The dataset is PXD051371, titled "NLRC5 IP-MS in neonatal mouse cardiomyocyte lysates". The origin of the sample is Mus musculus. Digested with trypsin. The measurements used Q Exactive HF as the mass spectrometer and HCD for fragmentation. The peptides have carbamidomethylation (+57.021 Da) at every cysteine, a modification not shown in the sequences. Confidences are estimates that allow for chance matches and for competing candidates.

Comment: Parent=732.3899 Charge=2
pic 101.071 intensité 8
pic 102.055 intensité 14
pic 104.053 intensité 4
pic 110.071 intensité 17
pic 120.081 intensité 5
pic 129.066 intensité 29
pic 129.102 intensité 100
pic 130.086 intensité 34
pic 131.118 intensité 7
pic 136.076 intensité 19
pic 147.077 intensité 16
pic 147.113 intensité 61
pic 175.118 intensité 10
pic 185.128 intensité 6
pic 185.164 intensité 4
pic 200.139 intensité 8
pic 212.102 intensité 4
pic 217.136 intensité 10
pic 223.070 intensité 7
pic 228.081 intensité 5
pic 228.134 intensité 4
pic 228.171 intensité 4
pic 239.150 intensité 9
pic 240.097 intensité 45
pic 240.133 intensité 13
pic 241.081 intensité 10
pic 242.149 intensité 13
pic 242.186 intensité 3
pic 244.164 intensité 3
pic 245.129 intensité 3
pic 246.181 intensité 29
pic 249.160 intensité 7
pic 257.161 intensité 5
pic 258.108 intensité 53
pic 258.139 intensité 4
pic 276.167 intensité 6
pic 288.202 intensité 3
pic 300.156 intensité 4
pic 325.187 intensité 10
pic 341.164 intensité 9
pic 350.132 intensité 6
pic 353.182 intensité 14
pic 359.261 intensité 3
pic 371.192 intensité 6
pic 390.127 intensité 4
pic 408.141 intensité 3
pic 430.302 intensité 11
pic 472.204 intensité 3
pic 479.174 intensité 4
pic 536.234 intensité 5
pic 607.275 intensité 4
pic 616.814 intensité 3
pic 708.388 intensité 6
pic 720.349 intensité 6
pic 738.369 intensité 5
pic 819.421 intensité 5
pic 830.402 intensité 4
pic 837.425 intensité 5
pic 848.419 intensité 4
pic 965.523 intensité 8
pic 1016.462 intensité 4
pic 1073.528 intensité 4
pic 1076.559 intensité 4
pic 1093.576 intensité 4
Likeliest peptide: EQIQKEYDALVK - 0.99
Modifications: none
Chemical formula: C65H106N16O22
Calculated mass: 1462.7668 Da
Precursor error: -1.0 ppm
Share of listed intensity explained: 69%
Bond coverage: 9 of 11
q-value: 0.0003
Protein: Unconventional myosin-VI (Myo6, Q64331)
Measured neutral mass: 1462.765 Da
Order not shown by the fragments: E1-Q2, Y7-D8
Assigned peaks: 101.071 (immonium Q); 102.055 (a1); 129.102 (y1-H2O); 130.086 (y1-NH3); 136.076 (immonium Y); 147.113 (y1); 185.128 (internal AL); 228.171 (y2-H2O); 240.097 (b2-H2O); 241.081 (b2-NH3); 242.149 (internal QI); 246.181 (y2); 257.161 (internal QK); 258.108 (b2); 300.156 (internal DAL); 350.132 (internal YDA); 353.182 (b3-H2O); 359.261 (y3); 371.192 (b3); 390.127 (internal EYD-H2O); 408.141 (internal EYD); 430.302 (y4); 479.174 (internal EYDA); 536.234 (internal KEYD); 708.388 (y6); 738.369 (b6-H2O); 819.421 (y7-H2O); 837.425 (y7); 965.523 (y8); 1016.462 (b8-H2O); 1076.559 (y9-NH3); 1093.576 (y9)